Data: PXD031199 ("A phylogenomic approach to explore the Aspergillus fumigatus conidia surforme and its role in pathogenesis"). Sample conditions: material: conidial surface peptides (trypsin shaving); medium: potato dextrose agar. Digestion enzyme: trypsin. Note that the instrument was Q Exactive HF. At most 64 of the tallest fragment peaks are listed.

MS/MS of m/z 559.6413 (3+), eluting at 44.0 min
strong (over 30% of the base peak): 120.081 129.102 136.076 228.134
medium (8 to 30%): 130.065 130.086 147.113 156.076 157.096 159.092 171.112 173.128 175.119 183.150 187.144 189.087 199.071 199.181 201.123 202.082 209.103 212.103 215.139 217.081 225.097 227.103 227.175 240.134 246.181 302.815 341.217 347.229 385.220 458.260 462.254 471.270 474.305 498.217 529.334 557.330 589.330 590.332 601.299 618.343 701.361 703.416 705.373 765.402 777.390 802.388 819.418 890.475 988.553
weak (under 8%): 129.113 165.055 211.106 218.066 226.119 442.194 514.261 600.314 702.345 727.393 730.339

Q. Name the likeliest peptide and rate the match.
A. SEKLVSTINSGVDTVK
Estimated confidence: 0.99
Runners-up: none

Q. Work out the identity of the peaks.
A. 147.113 -> y1; 246.181 -> y2; 347.229 -> y3; 462.254 -> y4; 618.343 -> y6; 705.373 -> y7; 819.418 -> y8; 217.081 -> b2; 458.260 -> b4; 557.330 -> b5; 129.102 -> y1-H2O; 130.086 -> y1-NH3; 802.388 -> y8-NH3; 199.071 -> b2-H2O; 727.393 -> b7-H2O; 189.087 -> a2; 529.334 -> a5

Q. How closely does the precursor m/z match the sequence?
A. Theoretical m/z 559.6404; mass error +1.7 ppm.

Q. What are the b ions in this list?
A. b2, b4 and b5.

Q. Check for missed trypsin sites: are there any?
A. The peptide has 1, after K3.